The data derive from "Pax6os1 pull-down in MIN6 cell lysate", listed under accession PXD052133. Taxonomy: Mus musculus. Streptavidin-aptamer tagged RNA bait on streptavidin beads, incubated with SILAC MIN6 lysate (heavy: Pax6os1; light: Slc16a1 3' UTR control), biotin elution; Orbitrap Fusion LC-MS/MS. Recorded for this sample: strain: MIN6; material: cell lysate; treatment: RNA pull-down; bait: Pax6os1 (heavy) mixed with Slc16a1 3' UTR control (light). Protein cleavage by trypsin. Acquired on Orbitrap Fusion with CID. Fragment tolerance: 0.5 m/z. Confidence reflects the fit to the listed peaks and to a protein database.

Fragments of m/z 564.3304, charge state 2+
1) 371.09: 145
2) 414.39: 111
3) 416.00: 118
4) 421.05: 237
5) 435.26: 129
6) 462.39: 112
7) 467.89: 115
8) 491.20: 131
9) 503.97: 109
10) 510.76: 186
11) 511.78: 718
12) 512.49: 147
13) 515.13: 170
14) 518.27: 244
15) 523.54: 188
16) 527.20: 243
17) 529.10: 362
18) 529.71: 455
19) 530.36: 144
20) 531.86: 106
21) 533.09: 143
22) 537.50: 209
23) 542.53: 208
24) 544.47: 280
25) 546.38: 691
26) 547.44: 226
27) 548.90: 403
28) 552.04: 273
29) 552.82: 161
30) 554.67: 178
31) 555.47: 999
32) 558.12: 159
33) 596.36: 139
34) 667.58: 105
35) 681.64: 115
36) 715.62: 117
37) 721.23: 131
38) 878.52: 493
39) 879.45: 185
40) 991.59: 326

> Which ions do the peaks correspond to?
mz,ion
414.39,y4
527.20,y5
715.62,y7
878.52,y8
991.59,y9
555.47,parent-H2O++
879.45,y8 13C

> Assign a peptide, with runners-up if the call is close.
K[Label:13C(6)15N(2)]IYSTLAGTR[Label:13C(6)15N(4)] (prob. 99%)

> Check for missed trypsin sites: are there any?
There are none.